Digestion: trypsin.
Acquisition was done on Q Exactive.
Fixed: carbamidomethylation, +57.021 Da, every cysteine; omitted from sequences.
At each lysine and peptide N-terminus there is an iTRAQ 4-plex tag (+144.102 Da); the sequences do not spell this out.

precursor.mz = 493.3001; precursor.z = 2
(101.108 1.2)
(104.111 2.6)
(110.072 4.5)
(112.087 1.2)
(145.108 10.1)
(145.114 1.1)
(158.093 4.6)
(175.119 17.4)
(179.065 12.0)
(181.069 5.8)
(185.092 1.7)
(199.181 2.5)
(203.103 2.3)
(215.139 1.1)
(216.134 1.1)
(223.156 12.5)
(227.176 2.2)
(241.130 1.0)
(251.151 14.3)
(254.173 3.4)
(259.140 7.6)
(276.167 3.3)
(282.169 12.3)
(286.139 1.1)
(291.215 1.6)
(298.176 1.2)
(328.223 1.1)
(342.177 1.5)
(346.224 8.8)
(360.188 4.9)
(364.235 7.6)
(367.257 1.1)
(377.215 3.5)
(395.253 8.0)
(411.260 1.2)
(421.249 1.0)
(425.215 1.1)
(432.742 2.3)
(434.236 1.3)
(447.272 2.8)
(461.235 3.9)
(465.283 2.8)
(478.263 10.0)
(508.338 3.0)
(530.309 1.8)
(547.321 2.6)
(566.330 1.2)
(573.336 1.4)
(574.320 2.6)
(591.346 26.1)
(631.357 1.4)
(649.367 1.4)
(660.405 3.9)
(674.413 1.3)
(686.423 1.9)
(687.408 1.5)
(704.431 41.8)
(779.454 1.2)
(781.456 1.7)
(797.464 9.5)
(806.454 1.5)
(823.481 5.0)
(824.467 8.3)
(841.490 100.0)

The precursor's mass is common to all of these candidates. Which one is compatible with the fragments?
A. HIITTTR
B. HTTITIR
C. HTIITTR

A, that is, HIITTTR. Matched b and y ion counts: 9 for A, 3 for B and 5 for C.

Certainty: very high
Assignments: 704.431: y6 | 591.346: y5 | 175.119: y1 | 282.169: b1 | 145.108: cleaved tag | 478.263: y4 | 395.253: b2 | 259.140: y2-NH3 | 360.188: y3-NH3 | 158.093: y1-NH3 | 110.072: H immonium | 461.235: y4-NH3 | 377.215: y3 | 254.173: a1 | 276.167: y2 | 508.338: b3 | 574.320: y5-NH3 | 686.423: y6-H2O | 687.408: y6-NH3 | 573.336: y5-H2O | 112.087: R-NH3 immonium | 328.223: internal IIT | 367.257: a2